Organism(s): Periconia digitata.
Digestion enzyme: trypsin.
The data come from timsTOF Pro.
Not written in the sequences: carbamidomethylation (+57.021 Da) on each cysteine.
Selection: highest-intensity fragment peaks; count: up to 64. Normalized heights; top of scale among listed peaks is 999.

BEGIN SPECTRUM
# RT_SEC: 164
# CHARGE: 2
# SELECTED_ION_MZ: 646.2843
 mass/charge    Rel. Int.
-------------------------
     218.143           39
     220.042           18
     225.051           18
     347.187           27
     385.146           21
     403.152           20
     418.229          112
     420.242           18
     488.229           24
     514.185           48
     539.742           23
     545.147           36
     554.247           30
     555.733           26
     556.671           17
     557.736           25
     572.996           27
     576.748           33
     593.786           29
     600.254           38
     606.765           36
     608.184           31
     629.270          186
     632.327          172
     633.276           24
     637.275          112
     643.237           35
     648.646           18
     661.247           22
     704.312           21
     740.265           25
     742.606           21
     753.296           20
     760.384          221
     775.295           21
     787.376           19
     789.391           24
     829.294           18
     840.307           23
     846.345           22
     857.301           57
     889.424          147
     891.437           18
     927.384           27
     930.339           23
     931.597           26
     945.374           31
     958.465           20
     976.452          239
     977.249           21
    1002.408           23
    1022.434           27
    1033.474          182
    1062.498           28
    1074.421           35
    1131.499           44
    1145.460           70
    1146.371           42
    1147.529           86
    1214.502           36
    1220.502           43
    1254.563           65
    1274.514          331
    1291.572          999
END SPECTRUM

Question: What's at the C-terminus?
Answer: Lysine, symbol K.

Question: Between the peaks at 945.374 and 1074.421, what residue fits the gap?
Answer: A difference of 129.047 is observed; it matches glutamate (E), residue mass 129.043.

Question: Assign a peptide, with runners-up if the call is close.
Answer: SGNGSEQDVAEAK, 99%

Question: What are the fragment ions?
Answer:
m/z 1291.572: precursor
m/z 976.452: y_9
m/z 760.384: y_7
m/z 1033.474: y_10
m/z 632.327: y_6
m/z 889.424: y_8
m/z 418.229: y_4
m/z 637.275: precursor-H2O++
m/z 1147.529: y_11
m/z 1145.460: b_12
m/z 514.185: b_6-H2O
m/z 643.237: b_7-NH3
m/z 1074.421: b_11
m/z 945.374: b_10
m/z 347.187: y_3
m/z 927.384: b_10-H2O
m/z 385.146: b_5-H2O
m/z 775.295: b_8
m/z 403.152: b_5
m/z 958.465: y_9-H2O

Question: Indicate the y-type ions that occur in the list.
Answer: y3, y4, y6, y7, y8, y9, y10 and y11.